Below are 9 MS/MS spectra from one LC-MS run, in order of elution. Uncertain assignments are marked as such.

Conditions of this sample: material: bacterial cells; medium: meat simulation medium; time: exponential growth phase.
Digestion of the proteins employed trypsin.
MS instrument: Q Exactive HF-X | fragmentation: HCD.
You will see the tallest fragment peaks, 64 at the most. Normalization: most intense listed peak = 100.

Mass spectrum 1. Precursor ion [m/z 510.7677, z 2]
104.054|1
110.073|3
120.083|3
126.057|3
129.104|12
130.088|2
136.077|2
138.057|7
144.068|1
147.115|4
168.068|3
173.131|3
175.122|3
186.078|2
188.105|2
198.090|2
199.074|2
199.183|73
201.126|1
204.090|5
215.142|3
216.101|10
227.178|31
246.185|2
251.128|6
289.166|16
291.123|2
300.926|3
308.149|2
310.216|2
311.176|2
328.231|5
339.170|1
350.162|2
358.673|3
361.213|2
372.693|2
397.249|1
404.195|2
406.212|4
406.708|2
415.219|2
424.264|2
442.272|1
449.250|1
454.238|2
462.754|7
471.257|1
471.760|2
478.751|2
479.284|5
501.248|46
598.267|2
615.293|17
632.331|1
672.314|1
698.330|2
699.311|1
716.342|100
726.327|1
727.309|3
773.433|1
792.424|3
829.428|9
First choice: unidentified
Observed mass: 1019.521 Da

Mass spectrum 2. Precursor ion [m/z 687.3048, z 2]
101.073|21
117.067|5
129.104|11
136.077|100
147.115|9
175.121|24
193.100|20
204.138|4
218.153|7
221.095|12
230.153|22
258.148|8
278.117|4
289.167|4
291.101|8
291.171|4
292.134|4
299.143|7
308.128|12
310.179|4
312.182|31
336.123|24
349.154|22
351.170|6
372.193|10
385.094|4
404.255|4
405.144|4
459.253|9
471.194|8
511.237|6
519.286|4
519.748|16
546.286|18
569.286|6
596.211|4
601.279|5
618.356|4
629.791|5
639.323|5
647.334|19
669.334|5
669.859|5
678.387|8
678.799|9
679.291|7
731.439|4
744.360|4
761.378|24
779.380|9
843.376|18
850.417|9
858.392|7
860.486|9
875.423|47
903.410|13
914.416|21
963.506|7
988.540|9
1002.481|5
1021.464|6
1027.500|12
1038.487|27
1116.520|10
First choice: unknown
Observed mass: 1372.595 Da

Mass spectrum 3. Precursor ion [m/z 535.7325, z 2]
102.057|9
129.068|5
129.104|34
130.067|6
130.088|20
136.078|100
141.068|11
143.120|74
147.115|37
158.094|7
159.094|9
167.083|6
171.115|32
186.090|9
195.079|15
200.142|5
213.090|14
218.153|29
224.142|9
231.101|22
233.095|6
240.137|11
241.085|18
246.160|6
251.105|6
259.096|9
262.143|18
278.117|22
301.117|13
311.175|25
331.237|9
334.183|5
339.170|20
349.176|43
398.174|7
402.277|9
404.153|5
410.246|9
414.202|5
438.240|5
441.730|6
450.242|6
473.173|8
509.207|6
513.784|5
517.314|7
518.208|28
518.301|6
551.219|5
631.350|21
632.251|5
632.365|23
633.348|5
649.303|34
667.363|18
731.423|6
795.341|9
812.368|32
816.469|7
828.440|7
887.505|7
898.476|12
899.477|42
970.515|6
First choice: EEYNWSDK
Estimated probability: 0.85
Lower-ranked matches: n/a
Mods: none
Monoisotopic mass: 1069.4353 Da
Error: +14.2 ppm
Cleavages seen: 5 of 7
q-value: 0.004
Observed mass: 1069.450 Da
Interpreted peaks: 102.057 a1, 129.104 y1-H2O, 130.088 y1-NH3, 136.078 imm. Y, 147.115 y1, 159.094 imm. W, 231.101 a2, 241.085 b2-H2O, 259.096 b2, 262.143 y2, 349.176 y3, 398.174 y6-NH3 2+, 404.153 b3-H2O, 649.303 y5, 795.341 y6-NH3, 812.368 y6

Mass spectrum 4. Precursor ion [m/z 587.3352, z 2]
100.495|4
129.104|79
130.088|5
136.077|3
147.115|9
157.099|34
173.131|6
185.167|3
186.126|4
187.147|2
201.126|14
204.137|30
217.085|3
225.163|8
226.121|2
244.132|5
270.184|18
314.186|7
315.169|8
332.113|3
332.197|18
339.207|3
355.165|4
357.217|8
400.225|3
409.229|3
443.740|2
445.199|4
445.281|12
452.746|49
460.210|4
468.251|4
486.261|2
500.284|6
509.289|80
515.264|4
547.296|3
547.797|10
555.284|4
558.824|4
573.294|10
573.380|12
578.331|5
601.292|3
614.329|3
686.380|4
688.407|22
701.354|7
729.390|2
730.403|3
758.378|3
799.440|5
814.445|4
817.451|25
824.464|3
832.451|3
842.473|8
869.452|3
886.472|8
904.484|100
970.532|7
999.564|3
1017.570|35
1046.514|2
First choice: no peptide assigned
Observed mass: 1172.656 Da

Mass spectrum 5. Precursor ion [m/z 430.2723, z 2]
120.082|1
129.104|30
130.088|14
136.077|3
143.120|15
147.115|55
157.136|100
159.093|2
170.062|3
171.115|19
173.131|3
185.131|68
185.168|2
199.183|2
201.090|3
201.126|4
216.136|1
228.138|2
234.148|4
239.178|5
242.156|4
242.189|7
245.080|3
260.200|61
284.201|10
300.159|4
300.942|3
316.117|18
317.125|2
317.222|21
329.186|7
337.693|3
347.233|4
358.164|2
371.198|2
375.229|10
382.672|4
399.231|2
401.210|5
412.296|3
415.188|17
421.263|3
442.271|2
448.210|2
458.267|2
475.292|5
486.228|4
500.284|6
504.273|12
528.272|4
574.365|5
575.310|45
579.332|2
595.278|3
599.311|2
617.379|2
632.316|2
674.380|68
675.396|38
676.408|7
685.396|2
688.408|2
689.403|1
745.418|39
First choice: ALTVQISK
Estimated probability: 0.90
Lower-ranked matches: n/a
Mods: none
Monoisotopic mass: 858.5175 Da
Error: +14.6 ppm
Cleavages seen: 6 of 7
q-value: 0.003
Observed mass: 858.530 Da
Interpreted peaks: 129.104 y1-H2O, 130.088 y1-NH3, 147.115 y1, 157.136 a2, 185.131 b2, 216.136 y2-H2O, 234.148 y2, 329.186 internal TVQ, 347.233 y3, 421.263 parent-H2O 2+, 442.271 internal LTVQ, 458.267 y4-NH3, 475.292 y4, 574.365 y5

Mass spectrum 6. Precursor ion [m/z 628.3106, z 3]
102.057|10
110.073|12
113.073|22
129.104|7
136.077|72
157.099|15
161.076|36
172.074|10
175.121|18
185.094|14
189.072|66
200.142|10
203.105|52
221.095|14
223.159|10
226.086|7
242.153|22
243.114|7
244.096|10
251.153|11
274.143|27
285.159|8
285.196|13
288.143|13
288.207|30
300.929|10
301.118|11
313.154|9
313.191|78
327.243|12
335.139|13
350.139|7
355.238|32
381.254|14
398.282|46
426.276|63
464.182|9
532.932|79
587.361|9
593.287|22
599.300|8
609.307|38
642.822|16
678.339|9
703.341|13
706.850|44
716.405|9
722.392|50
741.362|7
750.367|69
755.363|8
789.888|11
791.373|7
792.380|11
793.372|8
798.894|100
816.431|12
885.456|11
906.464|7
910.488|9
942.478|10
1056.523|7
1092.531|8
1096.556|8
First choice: unassigned
Observed mass: 1881.910 Da

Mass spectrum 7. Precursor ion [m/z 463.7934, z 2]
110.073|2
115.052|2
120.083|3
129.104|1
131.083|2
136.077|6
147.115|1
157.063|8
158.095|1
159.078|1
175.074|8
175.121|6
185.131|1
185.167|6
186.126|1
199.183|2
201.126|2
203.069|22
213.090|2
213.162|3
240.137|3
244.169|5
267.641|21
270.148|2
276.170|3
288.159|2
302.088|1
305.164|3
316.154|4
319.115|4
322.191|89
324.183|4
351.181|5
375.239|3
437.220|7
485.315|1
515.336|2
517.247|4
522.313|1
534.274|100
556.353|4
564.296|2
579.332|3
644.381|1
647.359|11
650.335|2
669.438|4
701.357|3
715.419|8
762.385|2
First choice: not identified
Observed mass: 925.572 Da

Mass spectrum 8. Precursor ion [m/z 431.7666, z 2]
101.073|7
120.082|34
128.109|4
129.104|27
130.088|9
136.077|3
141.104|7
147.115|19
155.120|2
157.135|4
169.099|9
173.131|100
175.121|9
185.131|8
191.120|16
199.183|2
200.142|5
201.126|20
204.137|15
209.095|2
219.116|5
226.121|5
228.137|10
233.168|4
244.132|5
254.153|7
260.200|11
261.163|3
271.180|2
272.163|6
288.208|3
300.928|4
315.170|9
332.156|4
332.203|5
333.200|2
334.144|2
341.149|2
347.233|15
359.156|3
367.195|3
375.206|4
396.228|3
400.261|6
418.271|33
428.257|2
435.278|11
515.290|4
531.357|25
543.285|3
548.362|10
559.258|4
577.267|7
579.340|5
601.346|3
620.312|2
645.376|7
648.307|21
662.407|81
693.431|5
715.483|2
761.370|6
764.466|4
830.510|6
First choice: TVNLFLR
Estimated probability: 0.70
Lower-ranked matches: n/a
Observed mass: 861.519 Da
Interpreted peaks: 120.082 imm. F, 173.131 a2, 175.121 y1, 200.142 internal NL-CO, 201.126 b2, 228.137 internal NL, 233.168 internal LF-CO, 261.163 internal LF, 271.180 y2-NH3, 288.208 y2, 315.170 b3, 375.206 internal NLF, 400.261 a4, 428.257 b4, 435.278 y3, 548.362 y4, 645.376 y5-NH3, 662.407 y5
Looks chimeric with: AFDKDAIIASLK, charge 3, m/z 431.25; its peaks: 147.115 y1, 219.116 b2, 260.200 y2, 334.144 b3, 347.233 y3, 418.271 y4, 531.357 y5, 577.267 b5, 648.307 b6, 715.483 y7, 830.510 y8

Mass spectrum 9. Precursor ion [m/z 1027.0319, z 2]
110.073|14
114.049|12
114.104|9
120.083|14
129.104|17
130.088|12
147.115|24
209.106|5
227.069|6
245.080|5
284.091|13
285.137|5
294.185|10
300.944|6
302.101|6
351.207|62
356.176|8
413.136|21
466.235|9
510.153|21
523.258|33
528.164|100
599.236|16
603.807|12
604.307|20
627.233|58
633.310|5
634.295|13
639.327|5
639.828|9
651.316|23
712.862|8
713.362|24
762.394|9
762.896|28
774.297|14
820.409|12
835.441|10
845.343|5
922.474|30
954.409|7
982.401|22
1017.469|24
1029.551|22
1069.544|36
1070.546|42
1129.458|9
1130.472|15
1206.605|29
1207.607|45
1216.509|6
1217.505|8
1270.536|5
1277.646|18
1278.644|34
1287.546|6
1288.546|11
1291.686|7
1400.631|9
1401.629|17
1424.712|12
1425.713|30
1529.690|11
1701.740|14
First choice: YQDELIYVPTGPLTNMAK
Estimated probability: 0.40
Lower-ranked matches: n/a
Observed mass: 2052.049 Da
Interpreted peaks: 130.088 y1-NH3, 147.115 y1, 1029.551 y10, 1291.686 y12